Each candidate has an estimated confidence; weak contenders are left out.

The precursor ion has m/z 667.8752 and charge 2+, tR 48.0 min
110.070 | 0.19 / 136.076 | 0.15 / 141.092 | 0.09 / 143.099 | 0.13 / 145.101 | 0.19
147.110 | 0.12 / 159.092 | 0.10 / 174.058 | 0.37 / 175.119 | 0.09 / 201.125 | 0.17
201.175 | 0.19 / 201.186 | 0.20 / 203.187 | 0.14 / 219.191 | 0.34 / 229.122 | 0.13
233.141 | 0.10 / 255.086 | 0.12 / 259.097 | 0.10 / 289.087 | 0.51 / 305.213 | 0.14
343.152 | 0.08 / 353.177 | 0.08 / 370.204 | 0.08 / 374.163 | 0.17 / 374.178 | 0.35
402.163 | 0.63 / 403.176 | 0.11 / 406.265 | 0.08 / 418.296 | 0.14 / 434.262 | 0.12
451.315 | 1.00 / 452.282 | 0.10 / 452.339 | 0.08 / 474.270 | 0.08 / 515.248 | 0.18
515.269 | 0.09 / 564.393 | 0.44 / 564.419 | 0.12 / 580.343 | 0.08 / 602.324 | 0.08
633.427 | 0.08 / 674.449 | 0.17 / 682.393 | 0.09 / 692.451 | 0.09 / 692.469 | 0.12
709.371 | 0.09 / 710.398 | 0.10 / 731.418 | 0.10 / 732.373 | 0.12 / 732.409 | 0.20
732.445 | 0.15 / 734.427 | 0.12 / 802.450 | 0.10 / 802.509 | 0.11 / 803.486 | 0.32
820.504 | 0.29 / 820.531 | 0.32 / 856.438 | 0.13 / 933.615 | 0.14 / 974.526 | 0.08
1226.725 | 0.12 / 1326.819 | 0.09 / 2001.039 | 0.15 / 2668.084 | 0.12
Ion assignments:
m/z 174.058: b1
m/z 289.087: b2
m/z 305.213: intact tag
m/z 374.178: a3
m/z 402.163: b3
m/z 451.315: y1
m/z 515.248: b4
m/z 564.393: y2
m/z 674.449: y3-18
m/z 692.469: y3
m/z 802.509: y4-18
m/z 803.486: y4-17
m/z 820.531: y4
m/z 933.615: y5
Call: (ac)-MDLIQQLK(itraq8), confident
Theoretical neutral mass: 1333.7582 Da
Matched intensity: 43%
Bonds covered: 7 of 7
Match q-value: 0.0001
From protein: TLC domain-containing protein (Ahy_A01g004051, A0A445EV45)
Organism: Arachis hypogaea
Precursor neutral mass: 1333.736 Da
Residues whose order the peaks leave open: none

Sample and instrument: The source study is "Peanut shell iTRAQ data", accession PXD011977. This sample is of Arachis hypogaea origin. The sample: run type: fraction series; material: shell; extract: high-pH reversed-phase peptide fraction; itraq channels: mixed treatment conditions. For digestion, trypsin was used. What were the spectra measured on? TripleTOF 5600.